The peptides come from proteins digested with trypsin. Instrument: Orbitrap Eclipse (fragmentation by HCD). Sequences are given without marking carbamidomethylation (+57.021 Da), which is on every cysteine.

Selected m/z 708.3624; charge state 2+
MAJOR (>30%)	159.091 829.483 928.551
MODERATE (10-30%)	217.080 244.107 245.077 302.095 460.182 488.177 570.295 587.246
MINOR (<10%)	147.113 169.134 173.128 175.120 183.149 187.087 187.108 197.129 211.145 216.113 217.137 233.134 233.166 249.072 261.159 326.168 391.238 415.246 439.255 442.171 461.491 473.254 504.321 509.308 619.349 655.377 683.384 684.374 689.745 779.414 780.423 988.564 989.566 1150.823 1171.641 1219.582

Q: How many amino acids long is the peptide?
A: Residues: 12.

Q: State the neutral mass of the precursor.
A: Using (m/z − 1.00728) × 2, the mass is 1414.710 Da.

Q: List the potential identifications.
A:
1. DEGWVPLDIMIK: 99%

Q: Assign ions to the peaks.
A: y1 = 147.113 | W immonium = 159.091 | VP-CO internal = 169.134 | PL-CO internal = 183.149 | VP internal = 197.129 | PL internal = 211.145 | GW-CO internal = 216.113 | a2 = 217.080 | GW internal = 244.107 | b2 = 245.077 | b3 = 302.095 | PLD internal = 326.168 | y3 = 391.238 | y7 2+ = 415.246 | PLDI internal = 439.255 | a4 = 460.182 | b4 = 488.177 | y4 = 504.321 | PLDIM internal = 570.295 | b5 = 587.246 | y5 = 619.349 | y7 = 829.483 | y8 = 928.551

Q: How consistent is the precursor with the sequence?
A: The m/z calculates to 708.3656, so the error is -4.5 ppm.

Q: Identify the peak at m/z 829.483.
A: Identity of m/z 829.483: y7 - the last 7 residues (PLDIMIK), charge 1+.

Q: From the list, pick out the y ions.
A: y1, y3, y4, y5, y7 and y8.